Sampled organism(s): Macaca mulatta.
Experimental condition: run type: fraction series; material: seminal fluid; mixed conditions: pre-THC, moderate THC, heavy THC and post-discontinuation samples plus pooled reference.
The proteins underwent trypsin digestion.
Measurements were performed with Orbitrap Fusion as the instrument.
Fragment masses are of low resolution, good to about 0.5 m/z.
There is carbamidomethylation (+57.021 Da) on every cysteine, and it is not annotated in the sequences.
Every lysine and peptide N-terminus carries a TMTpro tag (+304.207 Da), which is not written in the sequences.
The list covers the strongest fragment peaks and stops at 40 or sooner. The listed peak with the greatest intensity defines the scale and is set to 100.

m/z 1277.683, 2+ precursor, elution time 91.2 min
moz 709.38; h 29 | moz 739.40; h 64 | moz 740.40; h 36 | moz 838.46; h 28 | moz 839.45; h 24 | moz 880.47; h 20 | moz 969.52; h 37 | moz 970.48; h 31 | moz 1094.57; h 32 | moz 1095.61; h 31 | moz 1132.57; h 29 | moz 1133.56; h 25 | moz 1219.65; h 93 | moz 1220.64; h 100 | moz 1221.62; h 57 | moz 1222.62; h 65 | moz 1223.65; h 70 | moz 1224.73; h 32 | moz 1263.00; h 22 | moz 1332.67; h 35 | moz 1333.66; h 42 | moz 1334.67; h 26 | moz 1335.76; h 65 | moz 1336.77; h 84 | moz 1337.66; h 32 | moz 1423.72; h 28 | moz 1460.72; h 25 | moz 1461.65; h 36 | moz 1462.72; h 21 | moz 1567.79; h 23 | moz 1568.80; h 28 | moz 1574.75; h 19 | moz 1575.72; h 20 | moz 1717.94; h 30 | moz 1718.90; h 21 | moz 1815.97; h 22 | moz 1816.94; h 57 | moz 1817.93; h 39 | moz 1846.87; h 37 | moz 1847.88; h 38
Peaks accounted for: [(739.40, "y3 +CQK"), (838.46, "y4 +V"), (969.52, "y5 +M"), (1132.57, "y6 +Y"), (1219.65, "y7 +S"), (1332.67, "y8 +I"), (1460.72, "y9 +Q"), (709.38, "b3 +IYQ"), (880.47, "b5 +GN"), (1094.57, "b7 +TL"), (1222.62, "b8 +Q"), (1335.76, "b9 +I"), (1815.97, "b13"), (1567.79, "b11-H2O"), (1568.80, "b11-NH3"), (740.40, "y3 13C"), (1133.56, "y6 13C")]
Candidate: IYQGNTLQISYMVCQK - firm
Molecular formula: C101[13C]14H186N24[15N]4O32S2; Calculated mass: 2553.3580 Da; Matched intensity: 42%; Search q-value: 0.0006